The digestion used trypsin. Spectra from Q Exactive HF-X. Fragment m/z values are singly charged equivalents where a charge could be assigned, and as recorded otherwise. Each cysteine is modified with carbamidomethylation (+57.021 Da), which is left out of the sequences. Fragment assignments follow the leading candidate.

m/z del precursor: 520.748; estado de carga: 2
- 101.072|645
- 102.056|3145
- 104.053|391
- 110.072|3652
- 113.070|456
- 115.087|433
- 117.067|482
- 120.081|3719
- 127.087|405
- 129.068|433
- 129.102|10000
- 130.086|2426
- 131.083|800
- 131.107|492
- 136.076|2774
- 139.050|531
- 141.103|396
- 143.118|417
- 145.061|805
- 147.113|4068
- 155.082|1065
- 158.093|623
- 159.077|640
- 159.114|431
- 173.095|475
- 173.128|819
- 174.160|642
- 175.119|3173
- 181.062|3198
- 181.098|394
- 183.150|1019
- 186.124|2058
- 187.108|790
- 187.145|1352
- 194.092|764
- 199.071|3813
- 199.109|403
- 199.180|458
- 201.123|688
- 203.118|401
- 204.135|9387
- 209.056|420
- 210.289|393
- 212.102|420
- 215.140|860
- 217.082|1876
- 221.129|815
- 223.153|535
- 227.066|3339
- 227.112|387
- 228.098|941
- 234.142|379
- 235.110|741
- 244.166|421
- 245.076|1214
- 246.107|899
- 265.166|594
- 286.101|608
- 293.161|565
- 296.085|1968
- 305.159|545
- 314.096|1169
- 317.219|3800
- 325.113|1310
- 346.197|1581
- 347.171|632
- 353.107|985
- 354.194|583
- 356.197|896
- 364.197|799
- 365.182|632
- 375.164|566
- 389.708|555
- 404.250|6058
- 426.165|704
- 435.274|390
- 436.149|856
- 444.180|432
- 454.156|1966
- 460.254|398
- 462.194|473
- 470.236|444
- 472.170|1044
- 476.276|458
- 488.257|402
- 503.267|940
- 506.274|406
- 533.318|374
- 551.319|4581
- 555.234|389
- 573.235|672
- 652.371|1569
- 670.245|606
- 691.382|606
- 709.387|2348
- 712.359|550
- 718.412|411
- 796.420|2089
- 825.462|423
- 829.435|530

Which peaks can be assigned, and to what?
147.113 is y1+ +K, 204.135 is y2+ +G, 317.219 is y3+ +L, 404.250 is y4+ +S, 551.319 is y5+ +F, 652.371 is y6+ +T, 709.387 is y7+ +G, 796.420 is y8+ +S, 245.076 is b2+ +ED, 129.102 is y1-H2O+, 130.086 is y1-NH3+, 186.124 is y2-H2O+, 187.108 is y2-NH3+, 691.382 is y7-H2O+, 346.197 is y7-H2O++, 389.708 is y8-H2O++, 227.066 is b2-H2O+, 314.096 is b3-H2O+, 472.170 is b5-H2O+, 102.056 is a1+, 217.082 is a2+, 117.067 is SG-CO internal, 131.083 is GT-CO internal, 145.061 is SG internal, 159.077 is GT internal, 173.128 is SL-CO internal, 201.123 is SL internal, 228.098 is SGT-H2O internal, 235.110 is FS internal, 246.107 is SGT internal, 120.081 is F immonium

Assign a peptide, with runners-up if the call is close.
  EDSGTFSLGK (confidence 99%)

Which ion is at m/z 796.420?
The ion at m/z 796.420 is y8+, corresponding to the last 8 residues (SGTFSLGK), charge 1+.

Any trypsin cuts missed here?
It has none.

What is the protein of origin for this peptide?
Interferon-inducible double-stranded RNA-dependent protein kinase activator A (Prkra, Q4V8C7), residues 16 to 25.